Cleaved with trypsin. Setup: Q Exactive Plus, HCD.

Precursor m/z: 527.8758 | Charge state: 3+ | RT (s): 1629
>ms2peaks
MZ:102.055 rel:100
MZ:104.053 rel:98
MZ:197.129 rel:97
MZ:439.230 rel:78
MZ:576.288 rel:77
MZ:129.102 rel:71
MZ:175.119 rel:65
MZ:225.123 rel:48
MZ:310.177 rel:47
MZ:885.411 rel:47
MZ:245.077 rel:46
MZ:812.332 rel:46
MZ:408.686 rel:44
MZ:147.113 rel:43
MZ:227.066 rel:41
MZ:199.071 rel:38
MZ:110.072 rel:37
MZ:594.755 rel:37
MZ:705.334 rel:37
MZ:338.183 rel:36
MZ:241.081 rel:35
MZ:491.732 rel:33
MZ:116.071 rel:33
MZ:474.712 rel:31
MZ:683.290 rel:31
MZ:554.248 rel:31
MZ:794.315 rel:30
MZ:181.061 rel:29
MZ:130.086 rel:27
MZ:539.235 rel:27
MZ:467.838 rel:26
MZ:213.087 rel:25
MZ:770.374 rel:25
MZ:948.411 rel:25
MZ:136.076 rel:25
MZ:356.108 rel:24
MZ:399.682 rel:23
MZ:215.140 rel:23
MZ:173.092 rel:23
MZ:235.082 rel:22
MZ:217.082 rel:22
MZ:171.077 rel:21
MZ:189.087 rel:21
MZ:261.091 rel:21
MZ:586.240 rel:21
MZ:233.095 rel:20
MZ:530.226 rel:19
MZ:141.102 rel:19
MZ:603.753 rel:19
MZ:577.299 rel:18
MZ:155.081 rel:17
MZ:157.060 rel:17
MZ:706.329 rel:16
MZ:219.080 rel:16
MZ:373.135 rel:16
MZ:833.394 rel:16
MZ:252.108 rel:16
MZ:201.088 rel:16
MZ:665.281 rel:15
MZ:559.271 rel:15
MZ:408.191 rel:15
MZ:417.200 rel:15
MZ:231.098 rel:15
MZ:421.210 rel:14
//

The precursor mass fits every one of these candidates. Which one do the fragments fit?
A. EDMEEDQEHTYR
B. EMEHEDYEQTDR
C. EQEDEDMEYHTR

A, which is EDMEEDQEHTYR.

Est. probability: 99%
Fragment annotation: a1 102.055; imm. M 104.053; imm. H 110.072; imm. Y 136.076; y1 175.119; a2 217.082; b2-H2O 227.066; int. ME-CO 233.095; b2 245.077; int. ME 261.091; y2 338.183; int. EDQ 373.135; y6-H2O(2+) 408.191; y6-NH3(2+) 408.686; y6(2+) 417.200; y3 439.230; y7(2+) 474.712; y8-H2O(2+) 530.226; y8(2+) 539.235; y4 576.288; y9-H2O(2+) 594.755; y9(2+) 603.753; y5 705.334; y6 833.394; y7 948.411